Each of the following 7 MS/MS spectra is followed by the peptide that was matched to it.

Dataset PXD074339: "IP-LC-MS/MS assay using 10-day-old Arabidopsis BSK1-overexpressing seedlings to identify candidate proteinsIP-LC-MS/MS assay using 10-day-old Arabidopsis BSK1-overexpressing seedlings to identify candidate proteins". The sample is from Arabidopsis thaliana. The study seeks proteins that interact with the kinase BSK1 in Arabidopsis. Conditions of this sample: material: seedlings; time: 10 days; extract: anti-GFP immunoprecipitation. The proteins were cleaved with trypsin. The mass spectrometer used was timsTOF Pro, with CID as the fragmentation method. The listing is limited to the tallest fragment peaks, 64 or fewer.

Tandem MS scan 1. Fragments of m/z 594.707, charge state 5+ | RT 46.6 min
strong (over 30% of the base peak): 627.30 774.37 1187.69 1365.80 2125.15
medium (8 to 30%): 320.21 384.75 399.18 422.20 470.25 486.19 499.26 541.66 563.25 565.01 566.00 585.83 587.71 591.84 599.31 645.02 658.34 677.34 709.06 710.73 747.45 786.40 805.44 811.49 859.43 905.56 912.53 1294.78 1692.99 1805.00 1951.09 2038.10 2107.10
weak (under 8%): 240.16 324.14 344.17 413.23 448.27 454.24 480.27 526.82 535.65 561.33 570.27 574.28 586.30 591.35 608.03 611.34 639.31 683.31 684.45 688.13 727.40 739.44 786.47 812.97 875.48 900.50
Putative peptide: GFGHVEFASSEEAQKALEFHGRPLLGR (fairly high)
Assigned peaks: 384.75 (y7²⁺), 399.18 (b4), 526.82 (y9²⁺), 565.01 (y15³⁺), 591.35 (y10²⁺), 627.30 (b6), 709.06 (y19³⁺), 747.45 (y13²⁺), 774.37 (b7), 811.49 (y14²⁺), 905.56 (y8), 1365.80 (y12), 1692.99 (y15), 1805.00 (y16-NH3), 1951.09 (y17), 2038.10 (y18), 2125.15 (y19)

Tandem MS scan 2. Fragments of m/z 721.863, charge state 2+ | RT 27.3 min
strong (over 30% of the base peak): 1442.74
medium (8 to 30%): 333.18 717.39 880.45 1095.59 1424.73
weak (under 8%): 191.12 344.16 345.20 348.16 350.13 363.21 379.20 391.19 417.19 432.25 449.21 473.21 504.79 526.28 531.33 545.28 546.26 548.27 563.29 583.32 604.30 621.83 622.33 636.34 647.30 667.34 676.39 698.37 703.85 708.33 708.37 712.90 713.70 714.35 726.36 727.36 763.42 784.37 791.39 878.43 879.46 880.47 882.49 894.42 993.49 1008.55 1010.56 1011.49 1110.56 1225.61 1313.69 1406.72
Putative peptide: EAFSKYGEVVDAK (high)
Assigned peaks: 333.18 (y3), 348.16 (b3), 363.21 (int FSK), 379.20 (int SKY), 417.19 (b4-H2O), 432.25 (y4), 449.21 (int YGEV), 504.79 (y9²⁺), 531.33 (y5), 545.28 (b5-H2O), 546.26 (b5-NH3), 563.29 (b5), 604.30 (b11-H2O²⁺), 621.83 (y11²⁺), 622.33 (y11²⁺ 13C), 708.33 (b6-H2O), 717.39 (y7), 726.36 (b6), 880.45 (y8), 894.42 (b8-H2O), 993.49 (b9-H2O), 1008.55 (y9), 1011.49 (b9), 1095.59 (y10), 1110.56 (b10), 1225.61 (y11-NH3), 1313.69 (y12), 1442.74 (precursor)

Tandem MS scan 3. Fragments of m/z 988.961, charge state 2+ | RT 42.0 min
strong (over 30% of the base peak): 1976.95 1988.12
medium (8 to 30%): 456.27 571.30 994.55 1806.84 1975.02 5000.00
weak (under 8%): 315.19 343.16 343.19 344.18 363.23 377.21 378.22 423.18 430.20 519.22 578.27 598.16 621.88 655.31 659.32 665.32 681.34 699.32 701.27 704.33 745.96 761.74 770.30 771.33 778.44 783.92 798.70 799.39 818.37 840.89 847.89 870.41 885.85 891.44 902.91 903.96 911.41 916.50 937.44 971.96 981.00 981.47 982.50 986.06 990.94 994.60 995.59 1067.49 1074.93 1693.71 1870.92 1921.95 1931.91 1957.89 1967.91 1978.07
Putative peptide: AVLHEDGSWLVDDYETK (fairly high)
Assigned peaks: 655.31 (y5), 665.32 (b6), 704.33 (b7-H2O), 1693.71 (y14), 1806.84 (y15)

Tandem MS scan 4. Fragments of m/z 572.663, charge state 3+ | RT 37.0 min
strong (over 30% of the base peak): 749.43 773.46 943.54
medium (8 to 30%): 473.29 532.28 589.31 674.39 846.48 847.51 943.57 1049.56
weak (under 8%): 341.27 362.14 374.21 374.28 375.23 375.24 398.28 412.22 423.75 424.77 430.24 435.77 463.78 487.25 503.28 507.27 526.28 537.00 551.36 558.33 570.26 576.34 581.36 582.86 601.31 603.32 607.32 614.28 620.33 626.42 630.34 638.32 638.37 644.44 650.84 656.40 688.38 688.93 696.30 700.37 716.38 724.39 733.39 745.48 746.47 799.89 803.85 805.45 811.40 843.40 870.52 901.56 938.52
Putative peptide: LKVFEGVPPPYDKVK (fairly high)
Organism: Arabidopsis thaliana
Assigned peaks: 374.28 (y3), 423.75 (y7²⁺), 435.77 (b8²⁺), 570.26 (int PPPYD), 601.31 (int PPYDK), 603.32 (int PYDKV), 656.40 (b6-H2O), 674.39 (b6), 688.38 (y12²⁺), 749.43 (y6), 773.46 (b7), 846.48 (y7), 870.52 (b8), 943.54 (y8)

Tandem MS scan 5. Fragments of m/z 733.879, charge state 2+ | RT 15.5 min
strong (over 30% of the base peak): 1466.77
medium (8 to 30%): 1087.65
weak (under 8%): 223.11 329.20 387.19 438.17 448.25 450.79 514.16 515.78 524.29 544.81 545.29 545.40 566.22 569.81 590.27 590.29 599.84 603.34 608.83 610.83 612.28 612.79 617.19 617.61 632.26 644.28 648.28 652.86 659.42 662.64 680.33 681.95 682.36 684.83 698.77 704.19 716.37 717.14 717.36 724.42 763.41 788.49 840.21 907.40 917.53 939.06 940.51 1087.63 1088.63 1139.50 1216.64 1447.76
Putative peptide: YSEGLEEDKKIR (fairly high)
Organism: Arabidopsis thaliana
Assigned peaks: 223.11 (a2), 590.27 (b10²⁺), 599.84 (y10-H2O²⁺), 608.83 (y10²⁺), 659.42 (y5), 1087.63 (y9), 1088.63 (y9 13C), 1216.64 (y10)

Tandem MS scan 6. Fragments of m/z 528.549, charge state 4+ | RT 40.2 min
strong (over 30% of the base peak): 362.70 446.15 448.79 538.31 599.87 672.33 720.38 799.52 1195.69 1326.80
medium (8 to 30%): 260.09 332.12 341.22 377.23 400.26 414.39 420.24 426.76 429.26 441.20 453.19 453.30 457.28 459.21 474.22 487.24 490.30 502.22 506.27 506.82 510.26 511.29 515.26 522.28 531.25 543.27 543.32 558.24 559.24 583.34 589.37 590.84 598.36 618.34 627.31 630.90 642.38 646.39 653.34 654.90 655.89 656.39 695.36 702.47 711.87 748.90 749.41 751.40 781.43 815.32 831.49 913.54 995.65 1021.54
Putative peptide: IINSDEIQSVVNPIKKDAK (high)
Assigned peaks: 332.12 (int SDE), 341.22 (b3), 400.26 (y7²⁺), 446.15 (int NSDE), 457.28 (y8²⁺), 506.82 (y9²⁺), 543.27 (b5), 589.37 (y5), 599.87 (y11²⁺), 654.90 (y12-H2O²⁺), 672.33 (b6), 702.47 (y6), 799.52 (y7), 913.54 (y8), 1326.80 (y12)

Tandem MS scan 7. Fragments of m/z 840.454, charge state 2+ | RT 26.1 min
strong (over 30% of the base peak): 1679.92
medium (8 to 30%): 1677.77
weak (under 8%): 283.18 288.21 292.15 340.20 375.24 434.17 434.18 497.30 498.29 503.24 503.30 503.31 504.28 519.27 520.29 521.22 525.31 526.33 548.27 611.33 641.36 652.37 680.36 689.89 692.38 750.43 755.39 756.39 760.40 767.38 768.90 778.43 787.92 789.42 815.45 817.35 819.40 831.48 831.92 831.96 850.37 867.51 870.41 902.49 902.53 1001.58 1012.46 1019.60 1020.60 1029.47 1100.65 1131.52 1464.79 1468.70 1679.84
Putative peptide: SKSNYVVLKEEDIR (fairly high)
Organism: Arabidopsis thaliana
Assigned peaks: 288.21 (y2), 680.36 (y11-H2O²⁺), 750.43 (a7), 760.40 (b7-H2O), 778.43 (b7), 789.42 (y6), 831.96 (precursor-NH3²⁺), 902.49 (y7), 1001.58 (y8), 1019.60 (b9), 1100.65 (y9), 1464.79 (y12), 1679.92 (precursor)